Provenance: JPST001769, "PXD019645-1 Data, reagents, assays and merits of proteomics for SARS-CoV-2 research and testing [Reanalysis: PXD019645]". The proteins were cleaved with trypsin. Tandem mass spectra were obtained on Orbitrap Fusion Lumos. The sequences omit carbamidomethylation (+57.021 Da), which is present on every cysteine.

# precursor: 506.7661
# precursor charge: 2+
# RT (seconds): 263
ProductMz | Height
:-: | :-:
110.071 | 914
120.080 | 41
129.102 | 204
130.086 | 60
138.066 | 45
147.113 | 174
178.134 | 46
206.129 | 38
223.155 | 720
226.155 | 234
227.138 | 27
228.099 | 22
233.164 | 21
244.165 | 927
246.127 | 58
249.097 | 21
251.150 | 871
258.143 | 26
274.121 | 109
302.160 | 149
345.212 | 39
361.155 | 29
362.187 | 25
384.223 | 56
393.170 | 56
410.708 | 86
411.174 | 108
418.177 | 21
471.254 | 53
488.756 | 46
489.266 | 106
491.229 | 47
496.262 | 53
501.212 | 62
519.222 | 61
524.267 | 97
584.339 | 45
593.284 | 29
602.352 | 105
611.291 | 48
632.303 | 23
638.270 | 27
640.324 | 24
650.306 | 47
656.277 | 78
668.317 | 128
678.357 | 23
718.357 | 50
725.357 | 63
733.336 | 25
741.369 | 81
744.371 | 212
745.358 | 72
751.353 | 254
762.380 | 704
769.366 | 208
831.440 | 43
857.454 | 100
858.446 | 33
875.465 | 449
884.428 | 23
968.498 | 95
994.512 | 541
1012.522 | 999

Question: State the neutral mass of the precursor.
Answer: A neutral mass of 1011.518 Da follows from (m/z − 1.00728) × 2.

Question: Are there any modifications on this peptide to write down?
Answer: Nope.

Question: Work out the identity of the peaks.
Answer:
- 147.113: y1
- 244.165: y2
- 345.212: y3
- 489.266: y5
- 602.352: y6
- 762.380: y7
- 875.465: y8
- 251.150: b2
- 524.267: b4
- 611.291: b5
- 668.317: b6
- 769.366: b7
- 129.102: y1-H2O
- 130.086: y1-NH3
- 226.155: y2-H2O
- 227.138: y2-NH3
- 384.223: y4-H2O
- 471.254: y5-H2O
- 584.339: y6-H2O
- 744.371: y7-H2O
- 745.358: y7-NH3
- 857.454: y8-H2O
- 858.446: y8-NH3
- 393.170: b3-H2O
- 593.284: b5-H2O
- 650.306: b6-H2O
- 751.353: b7-H2O
- 223.155: a2
- 640.324: a6
- 741.369: a7
- 1012.522: precursor
- 246.127: internal LC-CO
- 258.143: internal ISG
- 274.121: internal LC
- 361.155: internal CIS
- 418.177: internal CISG
- 110.071: immonium H

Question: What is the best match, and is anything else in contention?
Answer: HLCISGTPK, probability 99%

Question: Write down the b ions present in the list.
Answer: b2, b4, b5, b6 and b7.

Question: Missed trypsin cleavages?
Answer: Missed sites: 0.